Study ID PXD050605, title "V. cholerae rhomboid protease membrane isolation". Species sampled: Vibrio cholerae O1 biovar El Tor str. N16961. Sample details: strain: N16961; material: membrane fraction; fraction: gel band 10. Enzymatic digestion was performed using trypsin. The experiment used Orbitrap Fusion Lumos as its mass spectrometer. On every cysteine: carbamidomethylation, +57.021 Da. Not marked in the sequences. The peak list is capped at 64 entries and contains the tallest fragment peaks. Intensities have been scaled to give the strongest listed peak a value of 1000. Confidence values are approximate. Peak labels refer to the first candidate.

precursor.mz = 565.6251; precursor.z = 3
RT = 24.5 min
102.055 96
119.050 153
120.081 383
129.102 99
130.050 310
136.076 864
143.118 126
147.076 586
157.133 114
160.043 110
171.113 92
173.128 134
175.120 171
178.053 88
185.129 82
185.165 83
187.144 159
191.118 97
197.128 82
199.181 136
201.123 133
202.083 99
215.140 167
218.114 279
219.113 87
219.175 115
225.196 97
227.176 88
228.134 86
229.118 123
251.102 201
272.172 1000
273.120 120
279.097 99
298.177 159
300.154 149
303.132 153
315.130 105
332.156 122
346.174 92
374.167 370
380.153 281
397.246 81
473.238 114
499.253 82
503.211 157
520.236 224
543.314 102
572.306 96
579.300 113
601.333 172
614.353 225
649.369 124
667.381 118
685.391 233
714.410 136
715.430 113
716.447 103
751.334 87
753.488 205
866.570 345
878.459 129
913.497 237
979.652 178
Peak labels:
y1 147.076
y2 218.114
y3 332.156
y5 520.236
b2 215.140
b5 543.314
b6 614.353
b7 685.391
b9 913.497
y1-NH3 130.050
y3-NH3 315.130
y5-NH3 503.211
b2-H2O 197.128
b3-H2O 298.177
b4-H2O 397.246
b7-H2O 667.381
a2 187.144
SNA internal 273.120
AID internal 300.154
TSN internal 303.132
TSNA internal 374.167
imm Y 136.076
Putative IDs: {"ITTVQAAIDYVTSNAQ": 0.99}
Monoisotopic mass: 1693.8523 Da; Intensity explained: 44%; Bonds covered: 9 of 15; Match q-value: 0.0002; Observed mass: 1693.853 Da; Residues whose order the peaks leave open: I1-T2, T3-Q5, I8-D9, Y10-V11, T12-S13
Likely also present: KVIILEGILLLTDPR/3 at m/z 565.03, with y1 175.120, y2 272.172, y5 601.333, y6 714.410, b7 753.488, b8 866.570, b9 979.652